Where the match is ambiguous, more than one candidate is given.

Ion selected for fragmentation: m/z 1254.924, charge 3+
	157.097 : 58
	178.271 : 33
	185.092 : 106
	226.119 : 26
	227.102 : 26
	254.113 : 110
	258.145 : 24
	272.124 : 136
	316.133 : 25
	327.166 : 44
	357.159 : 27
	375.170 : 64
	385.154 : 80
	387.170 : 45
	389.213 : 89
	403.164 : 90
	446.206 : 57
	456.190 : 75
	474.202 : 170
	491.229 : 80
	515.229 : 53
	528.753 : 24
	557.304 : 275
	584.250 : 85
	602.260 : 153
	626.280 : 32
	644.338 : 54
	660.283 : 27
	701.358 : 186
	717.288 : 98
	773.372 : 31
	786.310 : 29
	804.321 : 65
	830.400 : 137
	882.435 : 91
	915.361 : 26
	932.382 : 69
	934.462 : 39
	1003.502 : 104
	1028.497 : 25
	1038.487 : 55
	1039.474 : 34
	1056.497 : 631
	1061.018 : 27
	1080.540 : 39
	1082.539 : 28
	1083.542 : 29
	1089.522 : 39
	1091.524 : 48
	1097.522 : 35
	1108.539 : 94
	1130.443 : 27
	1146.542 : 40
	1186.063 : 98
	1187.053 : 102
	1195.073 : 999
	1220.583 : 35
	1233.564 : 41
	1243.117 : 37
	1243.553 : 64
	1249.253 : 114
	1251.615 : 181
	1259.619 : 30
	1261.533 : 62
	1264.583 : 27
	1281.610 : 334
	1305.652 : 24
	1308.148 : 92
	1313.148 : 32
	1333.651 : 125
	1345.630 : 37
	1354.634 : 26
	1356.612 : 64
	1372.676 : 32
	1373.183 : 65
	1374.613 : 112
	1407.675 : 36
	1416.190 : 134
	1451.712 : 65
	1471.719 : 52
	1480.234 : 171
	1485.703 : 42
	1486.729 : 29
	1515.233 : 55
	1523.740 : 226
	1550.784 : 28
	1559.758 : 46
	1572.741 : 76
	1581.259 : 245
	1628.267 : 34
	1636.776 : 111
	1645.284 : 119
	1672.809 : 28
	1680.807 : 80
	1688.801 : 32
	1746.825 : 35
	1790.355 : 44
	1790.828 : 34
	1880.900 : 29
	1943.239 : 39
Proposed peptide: SPSMAQDSGASELLPNGDLEKRSE(-18.01)PQPEEGSPAGGQK (prob. 0.60); else SPSMAQDSGASELLPNGDLEKRS(-18.01)EPQPEEGSPAGGQK (prob. 0.25); else none of these (prob. 0.15)
Organism: Homo sapiens
Peak labels (first sequence):
389.213,y4+
557.304,y6+
644.338,y7+
701.358,y8+
830.400,y9+
1056.497,y11+
528.753,y11++
1281.610,y13+
882.435,y17++
1003.502,y19++
1061.018,y20++
1089.522,y21++
1146.542,y22++
1195.073,y23++
1251.615,y24++
1308.148,y25++
1372.676,y26++
1416.190,y27++
1451.712,y28++
1480.234,y29++
1523.740,y30++
1581.259,y31++
1645.284,y32++
1680.807,y33++
185.092,b2+
272.124,b3+
403.164,b4+
474.202,b5+
602.260,b6+
717.288,b7+
804.321,b8+
932.382,b10+
1261.533,b13+
1374.613,b14+
1186.063,b23++
258.145,y2-NH3+
1038.487,y11-H2O+
1039.474,y11-NH3+
1264.583,y13-NH3+
1746.825,y17-NH3+
1407.675,y27-NH3++
1471.719,y29-NH3++
1515.233,y30-NH3++
1572.741,y31-NH3++
1636.776,y32-NH3++
254.113,b3-H2O+
385.154,b4-H2O+
456.190,b5-H2O+
584.250,b6-H2O+
786.310,b8-H2O+
915.361,b10-NH3+
1130.443,b12-H2O+
1356.612,b14-H2O+
1345.630,b26-NH3++
157.097,a2+
375.170,a4+
446.206,a5+
1249.253,prec-NH3+++
226.119,internal PQ
227.102,internal PE
316.133,internal PSM
387.170,internal PSMA
515.229,internal PSMAQ
626.280,internal PNGDLE
1373.183,y26++ isotope

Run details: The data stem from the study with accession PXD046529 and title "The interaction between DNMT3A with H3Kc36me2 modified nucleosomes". Organism of origin: Homo sapiens. Recorded for this sample: material: recombinant DNMT3A1 (1-427) in complex with H3Kc36me2 nucleosomes; treatment: EDC/sulfo-NHS cross-linking; extract: gel bands above DNMT3A1 1-427, tryptic digest. The enzyme used for digestion was trypsin. Instrument = Orbitrap Fusion Lumos.